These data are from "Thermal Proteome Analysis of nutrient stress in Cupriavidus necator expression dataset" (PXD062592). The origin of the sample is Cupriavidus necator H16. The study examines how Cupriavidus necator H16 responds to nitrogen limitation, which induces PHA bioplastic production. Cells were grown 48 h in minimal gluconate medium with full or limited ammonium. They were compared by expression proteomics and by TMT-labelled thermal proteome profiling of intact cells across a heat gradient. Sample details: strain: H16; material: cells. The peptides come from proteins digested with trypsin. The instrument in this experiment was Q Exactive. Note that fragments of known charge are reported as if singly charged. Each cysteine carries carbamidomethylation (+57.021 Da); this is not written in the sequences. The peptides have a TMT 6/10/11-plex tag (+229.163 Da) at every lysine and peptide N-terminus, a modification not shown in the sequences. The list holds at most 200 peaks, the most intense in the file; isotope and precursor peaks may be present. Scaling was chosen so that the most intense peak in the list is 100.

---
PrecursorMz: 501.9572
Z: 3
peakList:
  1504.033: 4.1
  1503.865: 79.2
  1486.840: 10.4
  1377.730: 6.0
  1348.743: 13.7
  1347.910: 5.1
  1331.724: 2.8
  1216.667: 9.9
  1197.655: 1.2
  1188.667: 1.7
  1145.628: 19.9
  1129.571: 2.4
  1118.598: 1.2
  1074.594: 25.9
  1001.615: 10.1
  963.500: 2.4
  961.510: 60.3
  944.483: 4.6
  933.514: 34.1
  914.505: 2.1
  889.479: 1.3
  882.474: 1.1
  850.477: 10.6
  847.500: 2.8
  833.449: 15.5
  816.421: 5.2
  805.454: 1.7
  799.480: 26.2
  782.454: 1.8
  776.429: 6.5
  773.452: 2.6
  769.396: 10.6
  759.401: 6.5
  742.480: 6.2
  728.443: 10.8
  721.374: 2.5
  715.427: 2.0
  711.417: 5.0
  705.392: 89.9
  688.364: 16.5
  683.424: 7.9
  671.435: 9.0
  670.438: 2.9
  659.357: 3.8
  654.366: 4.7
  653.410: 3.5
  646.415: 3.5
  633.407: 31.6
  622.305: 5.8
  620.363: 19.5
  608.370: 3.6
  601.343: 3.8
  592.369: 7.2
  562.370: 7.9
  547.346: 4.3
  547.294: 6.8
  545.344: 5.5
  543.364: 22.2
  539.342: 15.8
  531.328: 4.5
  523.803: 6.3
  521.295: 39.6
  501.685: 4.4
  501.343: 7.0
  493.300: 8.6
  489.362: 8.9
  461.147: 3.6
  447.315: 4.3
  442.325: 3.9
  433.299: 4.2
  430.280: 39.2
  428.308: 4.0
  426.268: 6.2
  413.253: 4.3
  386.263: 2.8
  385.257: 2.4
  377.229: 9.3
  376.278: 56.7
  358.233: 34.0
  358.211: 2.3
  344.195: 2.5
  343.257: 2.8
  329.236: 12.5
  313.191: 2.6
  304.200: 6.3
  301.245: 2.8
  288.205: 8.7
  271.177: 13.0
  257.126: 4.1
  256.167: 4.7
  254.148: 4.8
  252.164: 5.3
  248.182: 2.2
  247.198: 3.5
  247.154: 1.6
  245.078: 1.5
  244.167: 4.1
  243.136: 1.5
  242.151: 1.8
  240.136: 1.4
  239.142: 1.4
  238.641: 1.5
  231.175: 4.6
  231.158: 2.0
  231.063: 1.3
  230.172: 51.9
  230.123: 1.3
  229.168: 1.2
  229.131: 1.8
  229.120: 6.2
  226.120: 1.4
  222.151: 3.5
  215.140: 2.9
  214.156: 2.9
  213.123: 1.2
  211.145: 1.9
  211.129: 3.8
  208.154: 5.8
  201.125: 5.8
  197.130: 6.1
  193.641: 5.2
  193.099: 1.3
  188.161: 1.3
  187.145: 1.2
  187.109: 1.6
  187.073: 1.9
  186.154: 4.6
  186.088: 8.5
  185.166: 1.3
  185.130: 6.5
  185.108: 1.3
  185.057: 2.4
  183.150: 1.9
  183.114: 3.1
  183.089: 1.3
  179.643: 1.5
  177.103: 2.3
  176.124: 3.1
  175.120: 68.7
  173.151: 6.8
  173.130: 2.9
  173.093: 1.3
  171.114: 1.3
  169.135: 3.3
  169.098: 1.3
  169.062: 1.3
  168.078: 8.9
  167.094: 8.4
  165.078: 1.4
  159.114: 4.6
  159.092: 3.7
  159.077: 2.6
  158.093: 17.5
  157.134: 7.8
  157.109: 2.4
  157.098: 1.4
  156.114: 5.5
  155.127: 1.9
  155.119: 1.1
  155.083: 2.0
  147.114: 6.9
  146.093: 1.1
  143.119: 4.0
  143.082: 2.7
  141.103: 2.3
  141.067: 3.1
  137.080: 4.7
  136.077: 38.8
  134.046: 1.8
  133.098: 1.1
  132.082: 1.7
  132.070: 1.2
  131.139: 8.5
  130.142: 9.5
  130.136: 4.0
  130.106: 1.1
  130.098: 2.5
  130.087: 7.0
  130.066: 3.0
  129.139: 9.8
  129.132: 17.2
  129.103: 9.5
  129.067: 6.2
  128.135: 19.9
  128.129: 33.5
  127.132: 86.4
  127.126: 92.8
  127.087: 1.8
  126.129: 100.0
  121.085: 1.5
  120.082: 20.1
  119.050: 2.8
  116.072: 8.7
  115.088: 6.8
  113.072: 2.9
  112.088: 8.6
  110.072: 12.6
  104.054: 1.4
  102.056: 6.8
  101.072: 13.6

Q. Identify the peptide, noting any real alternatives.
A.
1) RGFDAGQIAALR, probability 0.99

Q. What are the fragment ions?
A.
reporter 126.13
reporter 127.13
b4 705.39
reporter 127.13
prec 1503.87
y1 175.12
b7 961.51
tag ion 230.17
y4 430.28
a7 933.51
reporter 128.13
y8 799.48
b8 1074.59
y5 543.36
imm. F 120.08
reporter 128.14
b9 1145.63
y1-NH3 158.09
reporter 129.13
b4-NH3 688.36
b6 833.45
imm. Q 101.07
y2-NH3 271.18
y7 728.44
b10 1216.67
reporter 129.14
reporter 130.14
y2 288.21
imm. R-NH3 112.09
reporter 131.14
a3 562.37
b5 776.43
b5-NH3 759.40
b2-NH3 426.27
b1^2 193.64
b6-NH3 816.42
y7-NH3 711.42
int. IAA 256.17
tag ion isotope 231.18
b7-NH3 944.48
y4-NH3 413.25
int. AGQ 257.13
reporter 130.14
b2^2 222.15
y1 isotope 176.12
int. QIA 313.19
b4-H2O^2 344.20
y1-H2O 157.11
y9 914.51
y8-NH3 782.45
a6 805.45
a10 1188.67
imm. F isotope 121.09
y11 1118.60

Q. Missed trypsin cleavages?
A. The enzyme failed to cut after R1, giving a count of 1.